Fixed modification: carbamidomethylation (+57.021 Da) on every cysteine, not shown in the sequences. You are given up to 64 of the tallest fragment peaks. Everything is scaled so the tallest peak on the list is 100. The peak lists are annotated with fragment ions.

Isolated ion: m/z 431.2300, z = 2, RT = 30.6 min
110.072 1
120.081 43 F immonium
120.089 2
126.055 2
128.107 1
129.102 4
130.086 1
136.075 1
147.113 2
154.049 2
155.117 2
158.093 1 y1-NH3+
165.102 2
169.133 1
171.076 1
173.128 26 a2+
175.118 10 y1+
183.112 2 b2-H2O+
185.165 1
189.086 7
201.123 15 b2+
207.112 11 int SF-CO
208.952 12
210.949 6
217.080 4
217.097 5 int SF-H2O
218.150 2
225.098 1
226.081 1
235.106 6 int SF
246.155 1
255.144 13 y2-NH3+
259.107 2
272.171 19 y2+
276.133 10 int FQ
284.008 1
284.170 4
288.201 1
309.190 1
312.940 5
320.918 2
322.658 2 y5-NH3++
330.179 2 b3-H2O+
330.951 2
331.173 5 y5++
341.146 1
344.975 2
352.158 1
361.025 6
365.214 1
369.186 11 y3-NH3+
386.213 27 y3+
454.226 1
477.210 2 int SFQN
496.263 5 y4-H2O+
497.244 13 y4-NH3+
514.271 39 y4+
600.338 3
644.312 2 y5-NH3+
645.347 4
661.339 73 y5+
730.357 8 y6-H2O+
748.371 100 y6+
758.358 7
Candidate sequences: {"ISFQNPR": "almost certain"}
Mods: none | Share of listed intensity explained: 81% | Observed mass: 860.445 Da | Order taken from the database: none

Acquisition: In terms of species, the sample is from Homo sapiens. Fragmentation method: HCD.